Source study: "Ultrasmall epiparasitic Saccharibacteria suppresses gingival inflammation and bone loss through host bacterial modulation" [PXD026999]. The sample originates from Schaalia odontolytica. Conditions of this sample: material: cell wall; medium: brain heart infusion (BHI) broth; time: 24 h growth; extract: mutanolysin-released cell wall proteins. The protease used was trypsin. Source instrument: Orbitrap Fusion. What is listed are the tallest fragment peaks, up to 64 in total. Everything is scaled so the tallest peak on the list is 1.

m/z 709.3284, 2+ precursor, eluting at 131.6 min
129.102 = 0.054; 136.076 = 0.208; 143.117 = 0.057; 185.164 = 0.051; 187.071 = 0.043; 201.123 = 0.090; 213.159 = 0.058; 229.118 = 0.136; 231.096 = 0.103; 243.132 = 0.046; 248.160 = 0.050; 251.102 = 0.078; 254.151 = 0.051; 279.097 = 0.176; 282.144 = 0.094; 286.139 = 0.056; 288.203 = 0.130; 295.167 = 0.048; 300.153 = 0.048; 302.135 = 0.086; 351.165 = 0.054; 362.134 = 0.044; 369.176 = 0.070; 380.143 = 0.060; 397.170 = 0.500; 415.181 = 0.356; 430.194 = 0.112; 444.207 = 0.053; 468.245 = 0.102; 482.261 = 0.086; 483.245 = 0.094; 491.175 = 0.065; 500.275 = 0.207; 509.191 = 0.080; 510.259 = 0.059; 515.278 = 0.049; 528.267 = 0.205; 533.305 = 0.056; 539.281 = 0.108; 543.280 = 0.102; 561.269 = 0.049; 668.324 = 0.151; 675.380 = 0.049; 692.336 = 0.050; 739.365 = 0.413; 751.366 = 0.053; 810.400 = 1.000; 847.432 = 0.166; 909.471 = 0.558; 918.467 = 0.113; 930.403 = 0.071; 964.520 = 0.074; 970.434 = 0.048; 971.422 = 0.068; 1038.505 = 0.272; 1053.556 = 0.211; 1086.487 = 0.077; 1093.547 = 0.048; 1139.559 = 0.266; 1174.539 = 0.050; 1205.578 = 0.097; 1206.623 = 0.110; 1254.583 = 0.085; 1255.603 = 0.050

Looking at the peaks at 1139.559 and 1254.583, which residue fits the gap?
Gap: 115.024 | Match: aspartate (D) | Residue mass: 115.027

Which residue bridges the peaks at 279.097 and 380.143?
Observed 101.046, residue mass 101.048, matched to threonine (T).

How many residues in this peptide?
The peptide has 13 residues.

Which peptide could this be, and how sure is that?
YDTEVAAEAGYTK
Estimated probability: 0.99

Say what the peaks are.
y8 (810.400) | y9 (909.471) | y7 (739.365) | y10 (1038.505) | y11 (1139.559) | imm Y (136.076) | b2 (279.097) | y6 (668.324) | internal-EV (229.118) | y5 (539.281) | internal-TE (231.096) | y4 (468.245) | internal-EVA-H2O (282.144) | internal-EV-CO (201.123) | y12 (1254.583) | b4 (509.191) | a2 (251.102) | b4-H2O (491.175) | b3 (380.143) | y1-H2O (129.102) | y2 (248.160) | internal-EVA (300.153) | b3-H2O (362.134)

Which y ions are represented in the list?
y2, y4, y5, y6, y7, y8, y9, y10, y11 and y12.